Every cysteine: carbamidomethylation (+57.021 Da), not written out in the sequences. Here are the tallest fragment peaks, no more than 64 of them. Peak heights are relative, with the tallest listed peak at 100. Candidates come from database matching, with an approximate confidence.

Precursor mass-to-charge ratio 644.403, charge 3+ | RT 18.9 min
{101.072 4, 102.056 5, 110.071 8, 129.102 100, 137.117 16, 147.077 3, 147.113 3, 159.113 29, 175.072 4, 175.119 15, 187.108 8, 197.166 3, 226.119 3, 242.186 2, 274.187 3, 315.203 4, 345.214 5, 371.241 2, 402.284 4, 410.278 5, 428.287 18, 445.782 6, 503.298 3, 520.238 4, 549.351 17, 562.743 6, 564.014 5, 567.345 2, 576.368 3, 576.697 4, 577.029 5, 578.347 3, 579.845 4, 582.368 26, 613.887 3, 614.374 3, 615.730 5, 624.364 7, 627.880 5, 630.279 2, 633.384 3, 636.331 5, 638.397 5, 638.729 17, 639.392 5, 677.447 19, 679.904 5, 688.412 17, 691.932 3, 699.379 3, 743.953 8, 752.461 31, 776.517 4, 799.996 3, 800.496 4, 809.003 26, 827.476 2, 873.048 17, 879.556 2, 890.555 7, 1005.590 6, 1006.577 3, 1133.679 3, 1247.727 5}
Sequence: SVKIKKNKDNVKFKVR (almost certain)
Modifications: none; Formula: C87H155N27O22; Intensity explained: 61%; Protein: Large ribosomal subunit protein eL38 (RPL38, P63173); Location: 22-37; Organism: Homo sapiens; Observed mass: 1930.187 Da; Order not fixed by the main ion series: S1-V2
Interpreted peaks: a2 = 159.11, y1 = 175.12, b2 = 187.11, internal KI = 242.19, y2 = 274.19, b3 = 315.20, internal KKN = 371.24, y3 = 402.28, b4-18 = 410.28, b4 = 428.29, y7(2+) = 445.78, y8(2+) = 503.30, y4 = 549.35, y9(2+) = 567.35, b10(2+) = 578.35, y14(3+) = 582.37, y10(2+) = 624.36, b11(2+) = 627.88, precursor-18(3+) = 638.40, precursor-17(3+) = 638.73, y5 = 677.45, y11-17(2+) = 679.90, y11(2+) = 688.41, b12(2+) = 691.93, y12-17(2+) = 743.95, y12(2+) = 752.46, y6 = 776.52, y13-18(2+) = 800.00, y13-17(2+) = 800.50, y13(2+) = 809.00, y14(2+) = 873.05, y7 = 890.56, y8 = 1005.59, y9 = 1133.68, y10 = 1247.73

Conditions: Organism: Homo sapiens. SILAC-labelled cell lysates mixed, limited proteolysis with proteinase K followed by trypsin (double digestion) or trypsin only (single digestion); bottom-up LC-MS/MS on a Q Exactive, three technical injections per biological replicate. Sample conditions: material: cell lysate; method: SILAC, Q Exactive; silac pair: MCF-10A vs MCF-7. Enzymatic digestion was performed using trypsin. Fragment ions were generated by HCD.